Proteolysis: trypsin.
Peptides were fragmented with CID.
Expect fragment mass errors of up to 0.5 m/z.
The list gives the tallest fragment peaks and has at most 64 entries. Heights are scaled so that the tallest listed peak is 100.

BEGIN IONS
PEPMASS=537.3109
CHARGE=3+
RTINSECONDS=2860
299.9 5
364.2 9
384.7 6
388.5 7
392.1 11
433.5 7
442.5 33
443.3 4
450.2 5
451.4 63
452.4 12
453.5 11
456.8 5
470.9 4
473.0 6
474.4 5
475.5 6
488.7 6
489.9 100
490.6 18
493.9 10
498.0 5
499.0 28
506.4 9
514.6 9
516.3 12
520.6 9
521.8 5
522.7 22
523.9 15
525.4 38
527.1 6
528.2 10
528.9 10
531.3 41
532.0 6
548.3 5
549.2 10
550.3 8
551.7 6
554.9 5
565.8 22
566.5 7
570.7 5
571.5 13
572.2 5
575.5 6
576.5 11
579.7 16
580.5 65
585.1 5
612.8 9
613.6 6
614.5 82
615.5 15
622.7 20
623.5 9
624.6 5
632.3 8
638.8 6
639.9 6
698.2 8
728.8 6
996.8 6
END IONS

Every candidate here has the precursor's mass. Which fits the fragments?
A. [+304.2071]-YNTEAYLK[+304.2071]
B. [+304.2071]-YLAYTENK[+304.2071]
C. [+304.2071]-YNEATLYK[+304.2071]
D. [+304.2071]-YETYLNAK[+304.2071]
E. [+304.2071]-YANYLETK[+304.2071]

[+304.2071]-YNEATLYK[+304.2071] (C).

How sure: 0.99
Ions assigned: 364.2 is y3++; 392.1 is b4++; 442.5 is b5++; 450.2 is y5++; 451.4 is y1; 452.4 is y1 13C; 489.9 is b6-H2O++; 499.0 is b6++; 531.3 is parent-H2O+++; 580.5 is b7++; 614.5 is y2; 615.5 is y2 13C